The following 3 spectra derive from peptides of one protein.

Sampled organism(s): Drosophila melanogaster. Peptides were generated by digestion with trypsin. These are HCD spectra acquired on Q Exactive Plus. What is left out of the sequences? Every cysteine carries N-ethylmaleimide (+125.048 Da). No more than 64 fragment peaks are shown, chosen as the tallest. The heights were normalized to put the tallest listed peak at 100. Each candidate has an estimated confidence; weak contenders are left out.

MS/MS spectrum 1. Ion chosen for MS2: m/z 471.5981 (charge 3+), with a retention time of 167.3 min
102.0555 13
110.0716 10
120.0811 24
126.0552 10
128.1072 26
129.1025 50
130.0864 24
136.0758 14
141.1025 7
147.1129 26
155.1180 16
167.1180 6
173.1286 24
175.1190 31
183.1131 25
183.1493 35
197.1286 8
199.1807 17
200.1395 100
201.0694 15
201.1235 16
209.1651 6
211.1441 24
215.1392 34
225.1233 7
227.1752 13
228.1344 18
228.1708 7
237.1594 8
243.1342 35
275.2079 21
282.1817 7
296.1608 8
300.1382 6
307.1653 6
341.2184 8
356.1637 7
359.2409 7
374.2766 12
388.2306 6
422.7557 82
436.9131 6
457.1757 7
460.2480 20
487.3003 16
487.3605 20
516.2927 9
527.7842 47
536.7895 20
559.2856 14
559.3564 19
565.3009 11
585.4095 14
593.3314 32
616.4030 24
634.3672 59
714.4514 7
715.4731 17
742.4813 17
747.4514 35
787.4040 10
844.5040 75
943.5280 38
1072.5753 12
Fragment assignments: immonium E 102.0555, y1-H2O 129.1025, y1-NH3 130.0864, y1 147.1129, a2 200.1395, b2 228.1344, y2 275.2079, b3 341.2184, y3 374.2766, int(ECV) 457.1757, y4 487.3605, y8-H2O²⁺ 527.7842, y8²⁺ 536.7895, y9²⁺ 593.3314, y5 616.4030, y6 715.4731, y7 943.5280, y8 1072.5753
Proposed sequence: NLLECVELVKK
Certainty: 0.99
Close rivals: nothing close

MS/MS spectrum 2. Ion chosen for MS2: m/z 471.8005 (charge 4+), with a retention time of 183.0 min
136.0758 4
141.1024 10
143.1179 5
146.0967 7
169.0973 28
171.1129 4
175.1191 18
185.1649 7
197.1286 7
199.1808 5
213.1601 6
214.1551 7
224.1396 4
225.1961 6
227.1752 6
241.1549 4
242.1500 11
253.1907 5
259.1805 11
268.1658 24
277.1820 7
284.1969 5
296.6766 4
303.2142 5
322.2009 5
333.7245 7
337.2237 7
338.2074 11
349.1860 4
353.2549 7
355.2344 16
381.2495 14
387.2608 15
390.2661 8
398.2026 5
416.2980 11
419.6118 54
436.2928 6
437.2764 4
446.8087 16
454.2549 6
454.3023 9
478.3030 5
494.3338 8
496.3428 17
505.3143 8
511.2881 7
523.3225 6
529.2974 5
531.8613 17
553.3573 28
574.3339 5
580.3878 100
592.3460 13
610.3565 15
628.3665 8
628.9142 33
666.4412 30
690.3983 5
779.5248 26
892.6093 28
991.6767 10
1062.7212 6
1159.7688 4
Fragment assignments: int(PA-CO) 141.1024, int(AV-CO) 143.1179, int(PA) 169.0973, int(AV) 171.1129, y1 175.1191, int(LV-CO) 185.1649, int(LL-CO) 199.1808, int(LV) 213.1601, a2 214.1551, b2-H2O 224.1396, int(LL) 227.1752, b2 242.1500, int(PAV) 268.1658, y4²⁺ 277.1820, int(AVL) 284.1969, y2 303.2142, y5²⁺ 333.7245, b3-H2O 337.2237, b3-NH3 338.2074, b3 355.2344, int(PAVL) 381.2495, y10³⁺ 387.2608, y6²⁺ 390.2661, y3 416.2980, y11³⁺ 419.6118, b4-H2O 436.2928, b4-NH3 437.2764, y7²⁺ 446.8087, b4 454.3023, int(PPAVL) 478.3030, int(PAVLI) 494.3338, y8²⁺ 496.3428, b5-H2O 523.3225, y9²⁺ 531.8613, y4 553.3573, y10²⁺ 580.3878, b6-H2O 610.3565, b6 628.3665, y11²⁺ 628.9142, y5 666.4412, y6 779.5248, y7 892.6093, y8 991.6767, y9 1062.7212, y10 1159.7688
Proposed sequence: QLLVSSPPAVLILHLKR
Certainty: 0.99
Close rivals: nothing close

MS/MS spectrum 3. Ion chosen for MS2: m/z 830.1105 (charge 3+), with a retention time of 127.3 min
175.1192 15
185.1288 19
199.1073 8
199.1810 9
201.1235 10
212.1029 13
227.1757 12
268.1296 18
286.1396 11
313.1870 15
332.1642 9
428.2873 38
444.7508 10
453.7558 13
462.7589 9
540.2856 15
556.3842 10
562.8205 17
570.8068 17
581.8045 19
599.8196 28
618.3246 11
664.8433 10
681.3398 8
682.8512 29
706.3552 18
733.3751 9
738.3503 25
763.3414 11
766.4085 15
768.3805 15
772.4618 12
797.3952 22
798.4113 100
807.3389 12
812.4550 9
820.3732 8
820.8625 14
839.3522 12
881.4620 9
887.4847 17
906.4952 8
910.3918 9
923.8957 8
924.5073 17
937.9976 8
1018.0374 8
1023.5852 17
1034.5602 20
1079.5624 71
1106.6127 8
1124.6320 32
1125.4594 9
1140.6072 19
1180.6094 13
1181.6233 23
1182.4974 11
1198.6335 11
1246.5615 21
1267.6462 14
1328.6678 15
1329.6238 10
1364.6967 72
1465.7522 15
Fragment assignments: b2 185.1288, int(PTS-H2O) 268.1296, int(PTS) 286.1396, b3 313.1870, b9-H2O²⁺ 453.7558, b9²⁺ 462.7589, y9²⁺ 540.2856, b11²⁺ 562.8205, y10-H2O²⁺ 581.8045, y5 681.3398, y12²⁺ 682.8512, y13²⁺ 733.3751, y6 768.3805, y7 881.4620, b9 924.5073, b10 1023.5852, y9 1079.5624, b11-H2O 1106.6127, b11 1124.6320, y10 1180.6094, y11 1267.6462, y12 1364.6967, y13 1465.7522
Proposed sequence: LAQKPPTSTVTPSTPTISYIEEK
Certainty: 0.99
Close rivals: nothing close

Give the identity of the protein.
Ubiquitin carboxyl-terminal hydrolase 16/45 (Usp16-45, Q9W4C3).

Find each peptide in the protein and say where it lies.
NLLECVELVKK (166-176), LAQKPPTSTVTPSTPTISYIEEK (177-199), QLLVSSPPAVLILHLKR (905-921).

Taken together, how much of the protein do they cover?
51 of its 1126 residues (5%).